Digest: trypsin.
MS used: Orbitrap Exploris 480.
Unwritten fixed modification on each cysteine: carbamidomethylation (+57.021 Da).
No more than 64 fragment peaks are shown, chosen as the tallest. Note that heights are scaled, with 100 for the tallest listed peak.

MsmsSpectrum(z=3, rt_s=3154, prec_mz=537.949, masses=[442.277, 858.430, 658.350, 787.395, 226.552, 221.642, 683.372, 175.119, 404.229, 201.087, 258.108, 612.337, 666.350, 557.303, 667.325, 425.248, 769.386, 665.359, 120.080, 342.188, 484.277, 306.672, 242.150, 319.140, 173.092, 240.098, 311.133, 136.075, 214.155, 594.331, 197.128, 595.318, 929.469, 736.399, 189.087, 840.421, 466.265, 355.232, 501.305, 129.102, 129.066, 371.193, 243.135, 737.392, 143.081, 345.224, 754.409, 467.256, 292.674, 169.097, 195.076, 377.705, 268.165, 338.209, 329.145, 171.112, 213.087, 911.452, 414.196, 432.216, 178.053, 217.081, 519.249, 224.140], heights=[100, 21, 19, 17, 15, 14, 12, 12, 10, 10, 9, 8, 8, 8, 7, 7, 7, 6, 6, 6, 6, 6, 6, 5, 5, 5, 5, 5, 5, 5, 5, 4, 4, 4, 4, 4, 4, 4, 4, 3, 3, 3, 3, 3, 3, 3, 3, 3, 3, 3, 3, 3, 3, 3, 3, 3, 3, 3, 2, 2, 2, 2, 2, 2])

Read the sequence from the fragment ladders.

A neutral mass of 1610.825 Da follows from the precursor at m/z 537.949 with charge 3+.

y series, C-terminal end first, starting from the mass of water plus a proton (19.018):
y1 175.119: +156.101 = R
y3 345.224: +170.105 = perhaps A + V, or G + L/I (order unknown)
y4 442.277: +97.053 = P
y5 557.303: +115.026 = D
y6 658.350: +101.047 = T
y7 787.395: +129.045 = E
y8 858.430: +71.035 = A
y9 929.469: +71.039 = A
Last y ion to whole peptide (MH+): 682.36 = an unread stretch

b-ion series, N-terminus onward, starting at 1.007 (a proton):
b2 242.150: +241.143 = perhaps L/I + Q (order unknown)
b3 355.232: +113.082 = L/I
b4 484.277: +129.045 = E
b5 612.337: +128.060 = Q
b6 683.372: +71.035 = A
b7 754.409: +71.037 = A

That gives <gap 241.143>LEQAAAETDP<gap 170.105>R; these steps do not settle the rest. L is written for L/I.

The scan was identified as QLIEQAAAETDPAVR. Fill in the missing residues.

QL accounts for the 241.143 gap (calc. 241.143).
AV accounts for the 170.105 gap (calc. 170.106).
Peptide mass: 1610.826 Da (calculated).

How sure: 99%
Fragment matches: 143.08 -> int. AA; 169.10 -> int. PA; 171.11 -> int. AV; 173.09 -> int. AE-CO; 175.12 -> y1; 189.09 -> int. TD-CO; 201.09 -> int. AE; 213.09 -> int. DP; 214.16 -> a2; 217.08 -> int. TD; 221.64 -> y4 2+; 224.14 -> b2-H2O; 240.10 -> int. EQ-H2O; 242.15 -> b2; 243.14 -> int. IE; 258.11 -> int. EQ; 268.17 -> int. PAV; 311.13 -> int. EQA-H2O; 329.15 -> int. EQA; 338.21 -> b3-NH3; 345.22 -> y3; 355.23 -> b3; 371.19 -> int. IEQ; 425.25 -> y4-NH3; 442.28 -> y4; 466.27 -> b4-H2O; 484.28 -> b4; 557.30 -> y5; 612.34 -> b5; 658.35 -> y6; 665.36 -> b6-H2O; 666.35 -> b6-NH3; 683.37 -> b6; 736.40 -> b7-H2O; 754.41 -> b7; 769.39 -> y7-H2O; 787.40 -> y7; 840.42 -> y8-H2O; 858.43 -> y8; 911.45 -> y9-H2O; 929.47 -> y9